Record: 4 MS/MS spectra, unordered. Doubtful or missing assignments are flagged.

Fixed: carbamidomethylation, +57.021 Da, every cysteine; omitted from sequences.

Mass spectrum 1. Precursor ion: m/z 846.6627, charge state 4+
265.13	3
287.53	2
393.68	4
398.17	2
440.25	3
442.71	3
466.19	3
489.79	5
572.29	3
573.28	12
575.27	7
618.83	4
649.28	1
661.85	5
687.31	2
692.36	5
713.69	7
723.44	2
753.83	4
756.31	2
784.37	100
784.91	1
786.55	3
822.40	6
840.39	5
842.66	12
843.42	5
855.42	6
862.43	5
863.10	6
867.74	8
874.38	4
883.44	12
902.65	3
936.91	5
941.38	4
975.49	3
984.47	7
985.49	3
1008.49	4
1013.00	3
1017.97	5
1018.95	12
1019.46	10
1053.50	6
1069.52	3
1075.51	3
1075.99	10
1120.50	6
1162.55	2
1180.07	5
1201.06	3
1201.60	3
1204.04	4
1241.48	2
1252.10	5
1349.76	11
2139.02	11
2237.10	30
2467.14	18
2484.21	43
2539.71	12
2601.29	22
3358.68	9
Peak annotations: 398.17: internal-SYF, 440.25: b_4, 489.79: b_10^2, 572.29: y_4, 618.83: b_12^2, 687.31: y_5, 784.37: y_6, 840.39: y_20^3, 883.44: y_7, 984.47: y_8, 1017.97: y_16^2, 1069.52: b_19^2, 1349.76: b_13, 2237.10: b_20, 2484.21: b_22-NH3
Candidates, best first:
1) KVPDGLPSALEQ(deam)LYMEHNNVYTVPDSYFR | 60%
2) KVPDGLPSALEQLYMEHNN(deam)VYTVPDSYFR | 15%
3) KVPDGLPSALEQLYMEHN(deam)NVYTVPDSYFR | 10%
4) something unlisted | 15%

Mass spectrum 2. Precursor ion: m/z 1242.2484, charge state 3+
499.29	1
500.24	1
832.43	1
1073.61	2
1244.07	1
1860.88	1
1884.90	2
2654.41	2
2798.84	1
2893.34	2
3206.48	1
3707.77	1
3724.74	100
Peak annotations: 499.29: y_4, 832.43: b_7, 2893.34: y_25, 3206.48: y_28, 3724.74: p
Candidates, best first:
1) YFAHSILTVSEEEWN(deam)TGETYTCVVAHEALPNR | 35%
2) something unlisted | 65%

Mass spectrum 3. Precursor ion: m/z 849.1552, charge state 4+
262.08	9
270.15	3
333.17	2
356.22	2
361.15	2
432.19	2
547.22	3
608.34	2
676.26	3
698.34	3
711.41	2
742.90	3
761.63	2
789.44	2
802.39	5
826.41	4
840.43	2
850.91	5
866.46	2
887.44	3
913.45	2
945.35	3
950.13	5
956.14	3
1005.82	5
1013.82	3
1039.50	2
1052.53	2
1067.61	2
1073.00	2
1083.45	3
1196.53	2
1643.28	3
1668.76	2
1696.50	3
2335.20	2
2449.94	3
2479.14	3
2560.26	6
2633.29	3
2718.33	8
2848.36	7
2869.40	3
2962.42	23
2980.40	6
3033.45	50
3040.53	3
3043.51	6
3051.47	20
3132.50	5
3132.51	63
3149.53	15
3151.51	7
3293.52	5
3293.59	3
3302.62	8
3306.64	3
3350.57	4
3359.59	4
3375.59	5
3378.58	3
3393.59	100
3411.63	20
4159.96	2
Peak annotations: 262.08: b_2, 361.15: b_3, 432.19: b_4, 547.22: b_5, 608.34: y_11-H2O^2, 676.26: b_6, 789.44: y_14-NH3^2, 866.46: y_15^2, 945.35: b_9, 2335.20: y_20, 2560.26: y_22, 2718.33: y_24, 2962.42: y_26, 3033.45: y_27, 3132.51: y_28, 3393.59: p
Candidates, best first:
1) TCVADESAE(-h2o)NCDKSLHTLFGDKLCTVATLR | 10%
2) TCVADESAENCD(-h2o)KSLHTLFGDKLCTVATLR | 10%
3) TCVADES(-h2o)AENCDKSLHTLFGDKLCTVATLR | 5%
4) something unlisted | 75%

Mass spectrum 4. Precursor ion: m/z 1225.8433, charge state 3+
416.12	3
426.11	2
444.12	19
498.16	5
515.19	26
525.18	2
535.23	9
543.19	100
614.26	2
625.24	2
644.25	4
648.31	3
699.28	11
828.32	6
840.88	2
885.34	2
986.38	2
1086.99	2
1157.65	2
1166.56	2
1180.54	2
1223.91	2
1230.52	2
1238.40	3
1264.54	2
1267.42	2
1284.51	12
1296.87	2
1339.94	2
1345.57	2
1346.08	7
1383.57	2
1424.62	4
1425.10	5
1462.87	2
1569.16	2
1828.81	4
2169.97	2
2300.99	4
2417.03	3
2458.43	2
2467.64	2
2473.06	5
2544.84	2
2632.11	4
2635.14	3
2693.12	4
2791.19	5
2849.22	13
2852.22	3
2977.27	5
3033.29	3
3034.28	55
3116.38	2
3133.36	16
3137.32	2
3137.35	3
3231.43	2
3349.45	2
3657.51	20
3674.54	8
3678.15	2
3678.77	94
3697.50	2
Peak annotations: 426.11: b_4-H2O, 444.12: b_4, 515.19: a_5, 525.18: b_5-H2O, 535.23: y_4, 543.19: b_5, 625.24: b_6-NH3, 648.31: y_5, 699.28: b_7, 828.32: b_8, 840.88: y_13^2, 885.34: b_9, 986.38: b_10, 1345.57: y_22^2, 1424.62: y_24^2, 2169.97: y_17, 2300.99: y_18, 2473.06: y_20, 2791.19: y_23, 2977.27: y_25, 3034.28: y_26, 3133.36: y_27
Candidates, best first:
1) CGEN(-nh3)VVGEGTGCTAMDQVFHVDCFTCIICNNK | 40%
2) something unlisted | 60%

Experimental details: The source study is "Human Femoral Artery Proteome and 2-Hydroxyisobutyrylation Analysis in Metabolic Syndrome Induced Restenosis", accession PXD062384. organism=Homo sapiens. The protease used was trypsin. Acquisition was done on timsTOF Pro. Where isotope peaks gave a fragment's charge, it was converted to its singly charged m/z.